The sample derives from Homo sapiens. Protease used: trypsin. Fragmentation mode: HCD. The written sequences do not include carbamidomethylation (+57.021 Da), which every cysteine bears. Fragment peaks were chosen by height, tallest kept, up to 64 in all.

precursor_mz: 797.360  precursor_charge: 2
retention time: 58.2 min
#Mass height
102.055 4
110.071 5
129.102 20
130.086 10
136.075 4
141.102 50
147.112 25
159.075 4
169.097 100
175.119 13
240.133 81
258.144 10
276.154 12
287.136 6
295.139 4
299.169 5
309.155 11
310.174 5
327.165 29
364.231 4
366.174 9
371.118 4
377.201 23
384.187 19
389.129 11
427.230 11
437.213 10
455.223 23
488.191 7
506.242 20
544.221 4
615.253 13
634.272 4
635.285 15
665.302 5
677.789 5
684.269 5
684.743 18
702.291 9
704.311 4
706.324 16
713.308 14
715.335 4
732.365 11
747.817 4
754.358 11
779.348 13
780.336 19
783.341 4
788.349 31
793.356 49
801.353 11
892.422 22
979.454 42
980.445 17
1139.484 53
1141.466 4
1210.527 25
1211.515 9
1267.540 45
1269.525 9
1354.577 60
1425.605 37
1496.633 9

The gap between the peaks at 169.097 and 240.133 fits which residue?
Observed difference: 71.036. Matching residue: alanine (A). Residue mass: 71.037.

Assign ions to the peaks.
| m/z | ion |
|---|---|
| 102.055 | E immonium |
| 129.102 | y1-H2O |
| 130.086 | y1-NH3 |
| 141.102 | a2 |
| 147.112 | y1 |
| 159.075 | int. AS |
| 169.097 | b2 |
| 240.133 | b3 |
| 258.144 | y2-H2O |
| 276.154 | y2 |
| 287.136 | int. AASG |
| 299.169 | a4 |
| 309.155 | b4-H2O |
| 327.165 | b4 |
| 366.174 | b5-H2O |
| 377.201 | y3 |
| 384.187 | b5 |
| 427.230 | a6 |
| 437.213 | b6-H2O |
| 455.223 | b6 |
| 506.242 | y4 |
| 615.253 | b7 |
| 634.272 | y12(2+) |
| 635.285 | y5 |
| 677.789 | y13(2+) |
| 684.269 | b8-H2O |
| 702.291 | b8 |
| 706.324 | y6 |
| 713.308 | y14(2+) |
| 783.341 | b9-H2O |
| 788.349 | parent-H2O(2+) |
| 793.356 | y7 |
| 801.353 | b9 |
| 892.422 | y8 |
| 979.454 | y9 |
| 1139.484 | y10 |
| 1210.527 | y11 |
| 1267.540 | y12 |
| 1354.577 | y13 |
| 1425.605 | y14 |
| 1496.633 | y15 |

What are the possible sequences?
1. PAASGACSVSAEETEK (confident, 99%)